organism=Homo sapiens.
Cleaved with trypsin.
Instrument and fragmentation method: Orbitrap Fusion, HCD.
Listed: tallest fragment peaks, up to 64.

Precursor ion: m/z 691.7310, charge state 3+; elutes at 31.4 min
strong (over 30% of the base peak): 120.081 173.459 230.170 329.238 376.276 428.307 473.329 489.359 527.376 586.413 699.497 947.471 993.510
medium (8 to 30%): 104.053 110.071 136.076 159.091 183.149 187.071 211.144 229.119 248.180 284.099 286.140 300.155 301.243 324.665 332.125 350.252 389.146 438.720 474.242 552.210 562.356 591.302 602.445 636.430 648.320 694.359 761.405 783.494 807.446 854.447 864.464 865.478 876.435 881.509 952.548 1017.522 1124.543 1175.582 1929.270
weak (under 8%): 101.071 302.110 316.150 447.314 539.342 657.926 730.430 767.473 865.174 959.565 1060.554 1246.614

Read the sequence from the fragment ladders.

From precursor m/z 691.7310 and charge 3+, the neutral mass comes to 2072.171 Da.

The y ions, taken from the C-terminus, build up from water plus a proton (19.018):
y1 376.276: +357.258 = K(+229.16)
y2 489.359: +113.083 = L/I
y3 602.445: +113.086 = L/I
y4 699.497: +97.052 = P
Final y -> MH+: 1373.68 = a gap of unknown composition

The b series goes from the N-terminus, and its starting value is a proton (1.007):
b ion 591.302: +590.295 = a gap of unknown composition
b ion 648.320: +57.018 = G
b ion 761.405: +113.085 = L/I
b ion 876.435: +115.030 = D
b ion 947.471: +71.036 = A
b ion 1060.554: +113.083 = L/I
b ion 1175.582: +115.028 = D
b ion 1246.614: +71.032 = A

Between the cleavages of b 1246.614 and y 699.497, by the precursor mass: 128.07 = Q

These singly charged ions give only part of the sequence: [590.295 Da]GLDALDAQPLLK[TMT6plex]. L = Leu or Ile.

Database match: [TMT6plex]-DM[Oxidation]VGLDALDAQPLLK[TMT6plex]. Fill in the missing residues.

The gap of 590.295 is [TMT6plex]-DM[Oxidation]V, calculated 590.294.
The whole peptide comes to 2072.159 Da, against 2072.171 measured.

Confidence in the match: 99%
Matched peaks:
y4	699.497
y1	376.276
cleaved tag	230.170
y2	489.359
b7	947.471
b6	876.435
b5	761.405
b4	648.320
int. LDA	300.155
y3	602.445
b3	591.302
immonium M	104.053
y4^2	350.252
int. GLD	286.140
b9	1175.582
immonium Q	101.071
b8	1060.554
b10	1246.614
Another precursor seems to contribute: [TMT6plex]-TYEAIGEMFAEQPK[TMT6plex], 3+, precursor 691.37. Ions: y2 473.329, b4 694.359, y4 730.430, b5 807.446, b6 864.464, b7 993.510, b8 1124.543